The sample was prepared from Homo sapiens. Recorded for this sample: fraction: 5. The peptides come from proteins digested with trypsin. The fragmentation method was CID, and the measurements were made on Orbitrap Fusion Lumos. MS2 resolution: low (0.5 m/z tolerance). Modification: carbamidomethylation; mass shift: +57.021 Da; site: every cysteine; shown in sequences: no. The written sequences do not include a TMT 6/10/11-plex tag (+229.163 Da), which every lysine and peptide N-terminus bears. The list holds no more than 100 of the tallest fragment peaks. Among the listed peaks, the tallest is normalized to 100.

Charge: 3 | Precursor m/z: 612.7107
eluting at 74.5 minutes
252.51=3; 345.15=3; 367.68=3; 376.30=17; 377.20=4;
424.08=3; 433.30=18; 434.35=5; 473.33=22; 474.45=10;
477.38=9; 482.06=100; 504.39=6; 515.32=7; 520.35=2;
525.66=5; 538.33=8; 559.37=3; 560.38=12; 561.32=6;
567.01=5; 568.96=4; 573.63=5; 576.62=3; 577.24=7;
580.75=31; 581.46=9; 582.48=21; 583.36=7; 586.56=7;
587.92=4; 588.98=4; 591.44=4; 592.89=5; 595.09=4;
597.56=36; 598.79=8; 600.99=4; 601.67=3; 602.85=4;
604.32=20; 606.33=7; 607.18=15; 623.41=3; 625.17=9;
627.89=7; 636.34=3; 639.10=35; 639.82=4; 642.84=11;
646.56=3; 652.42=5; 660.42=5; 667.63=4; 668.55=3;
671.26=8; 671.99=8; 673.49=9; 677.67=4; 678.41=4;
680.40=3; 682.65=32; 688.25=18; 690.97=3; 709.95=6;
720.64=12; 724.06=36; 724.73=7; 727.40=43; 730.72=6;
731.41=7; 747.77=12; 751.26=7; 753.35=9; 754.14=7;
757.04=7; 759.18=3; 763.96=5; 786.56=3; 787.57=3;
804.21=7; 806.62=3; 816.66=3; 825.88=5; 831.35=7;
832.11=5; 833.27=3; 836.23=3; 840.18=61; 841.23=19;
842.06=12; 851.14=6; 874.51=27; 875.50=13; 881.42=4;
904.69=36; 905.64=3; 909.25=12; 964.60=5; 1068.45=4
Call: FKIDSNISPK
Conf.: 99%
Modifications: only the fixed ones
Formula: C76[13C]12H145N16[15N]3O22
Calculated monoisotopic mass: 1835.1125 Da
Precursor error: -1.2 ppm
Backbone bonds with an ion: 5 of 9
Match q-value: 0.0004
From protein: ESF1 homolog (ESF1, Q9H501)
Residues: 146-155
Species: Homo sapiens
Stretches of unproven order: F1-D4, S5-N6
Explained peaks: 376.30 is y1 | 473.33 is y2 | 482.06 is b4(2+) | 560.38 is y3 | 582.48 is b6(2+) | 639.10 is b7(2+) | 673.49 is y4 | 682.65 is b8(2+) | 874.51 is y6 | 875.50 is y6 13C